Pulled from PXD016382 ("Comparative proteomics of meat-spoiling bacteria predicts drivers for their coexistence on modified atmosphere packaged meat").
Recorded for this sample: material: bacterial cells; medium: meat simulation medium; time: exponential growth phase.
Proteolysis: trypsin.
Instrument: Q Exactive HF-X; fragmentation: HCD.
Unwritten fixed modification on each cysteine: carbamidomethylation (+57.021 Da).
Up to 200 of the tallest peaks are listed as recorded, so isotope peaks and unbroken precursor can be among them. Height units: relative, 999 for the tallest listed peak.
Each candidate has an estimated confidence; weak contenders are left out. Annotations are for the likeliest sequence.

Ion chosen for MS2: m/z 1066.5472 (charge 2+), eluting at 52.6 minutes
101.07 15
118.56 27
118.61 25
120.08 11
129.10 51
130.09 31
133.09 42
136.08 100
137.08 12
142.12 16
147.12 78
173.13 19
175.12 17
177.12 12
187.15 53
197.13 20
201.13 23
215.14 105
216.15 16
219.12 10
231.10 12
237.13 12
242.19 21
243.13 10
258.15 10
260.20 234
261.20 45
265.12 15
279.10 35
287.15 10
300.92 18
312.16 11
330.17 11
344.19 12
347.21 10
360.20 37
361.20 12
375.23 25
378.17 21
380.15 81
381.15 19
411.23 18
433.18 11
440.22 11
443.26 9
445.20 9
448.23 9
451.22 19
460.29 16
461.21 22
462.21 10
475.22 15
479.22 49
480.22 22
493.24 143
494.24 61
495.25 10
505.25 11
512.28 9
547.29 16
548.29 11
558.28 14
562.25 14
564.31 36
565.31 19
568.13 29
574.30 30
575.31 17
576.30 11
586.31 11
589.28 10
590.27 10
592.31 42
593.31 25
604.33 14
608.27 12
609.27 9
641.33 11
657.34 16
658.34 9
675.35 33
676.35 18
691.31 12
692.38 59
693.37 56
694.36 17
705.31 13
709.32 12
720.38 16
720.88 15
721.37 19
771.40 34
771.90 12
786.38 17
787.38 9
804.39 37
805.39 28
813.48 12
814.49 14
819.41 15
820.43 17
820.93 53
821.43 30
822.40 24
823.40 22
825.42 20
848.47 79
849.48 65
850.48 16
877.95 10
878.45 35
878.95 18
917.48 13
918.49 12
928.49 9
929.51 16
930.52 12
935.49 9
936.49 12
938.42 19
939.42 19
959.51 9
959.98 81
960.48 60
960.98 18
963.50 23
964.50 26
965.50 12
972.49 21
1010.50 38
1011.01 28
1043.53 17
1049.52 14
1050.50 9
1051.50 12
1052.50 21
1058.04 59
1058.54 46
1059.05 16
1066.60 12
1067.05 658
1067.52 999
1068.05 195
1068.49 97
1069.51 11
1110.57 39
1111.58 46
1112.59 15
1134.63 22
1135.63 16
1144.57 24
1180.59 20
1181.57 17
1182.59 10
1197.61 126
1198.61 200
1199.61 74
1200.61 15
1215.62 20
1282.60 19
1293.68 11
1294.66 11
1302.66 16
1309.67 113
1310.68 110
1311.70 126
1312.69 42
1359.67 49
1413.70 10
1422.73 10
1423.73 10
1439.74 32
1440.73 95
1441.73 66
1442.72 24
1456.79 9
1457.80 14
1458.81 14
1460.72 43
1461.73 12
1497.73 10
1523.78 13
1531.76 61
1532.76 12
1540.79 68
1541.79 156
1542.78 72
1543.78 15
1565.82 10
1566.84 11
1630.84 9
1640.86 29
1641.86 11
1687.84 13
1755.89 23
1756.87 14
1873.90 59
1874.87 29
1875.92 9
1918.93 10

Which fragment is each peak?
y1 = 147.12; y2 = 260.20; y3 = 375.23; y6 = 692.38; y7 = 848.47; y8 = 963.50; y9 = 1110.57; y10 = 1197.61; y12 = 1439.74; y13 = 1540.79; y14 2+ = 820.43; y15 2+ = 877.95; b2 = 215.14; b4 = 493.24; b5 = 592.31; b7 = 822.40; b8 = 935.49; b12 = 1440.73; y1-H2O = 129.10; y1-NH3 = 130.09; y2-H2O = 242.19; y10-NH3 = 1180.59; y11-NH3 = 1293.68; b2-H2O = 197.13; b3-H2O = 360.20; b4-H2O = 475.22; b5-H2O = 574.30; b6-H2O = 675.35; b7-H2O = 804.39; b8-H2O = 917.48; b12-H2O = 1422.73; a2 = 187.15; a5 = 564.31; p-NH3 2+ = 1058.04; internal VTE-H2O = 312.16; internal VTE = 330.17; internal TEI = 344.19; internal TYD = 380.15; internal PGYD = 433.18; internal VTEI = 443.26; internal DVTE = 445.20; internal TYDV = 479.22; immonium F = 120.08; immonium Y = 136.08; immonium Y isotope = 137.08; b2 isotope = 216.15; y2 isotope = 261.20; b3-H2O isotope = 361.20; internal TYD isotope = 381.15; internal TYDV isotope = 480.22; b4 isotope = 494.24; a5 isotope = 565.31; b5 isotope = 593.31; b7-H2O isotope = 805.39; b7 isotope = 823.40; y7 isotope = 849.48; y7 2nd isotope = 850.48; b8-H2O isotope = 918.49; y8 isotope = 964.50; y8 2nd isotope = 965.50; p-NH3 2+ isotope = 1058.54; p-NH3 2+ 2nd isotope = 1059.05; y9 isotope = 1111.58; y9 2nd isotope = 1112.59; b12-H2O isotope = 1423.73; b12 isotope = 1441.73

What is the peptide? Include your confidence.
LTYDVTEISFDRPGYDLK 99%

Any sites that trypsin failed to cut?
None were missed.

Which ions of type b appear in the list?
b2, b4, b5, b7, b8 and b12.

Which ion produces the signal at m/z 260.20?
Peak at m/z 260.20, assigned y2: the last 2 residues (LK), charge 1+.

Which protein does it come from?
DUF1149 domain-containing protein (BTBSAS_40093, A0A1D2KE80, Brochothrix thermosphacta), residues 107 to 124.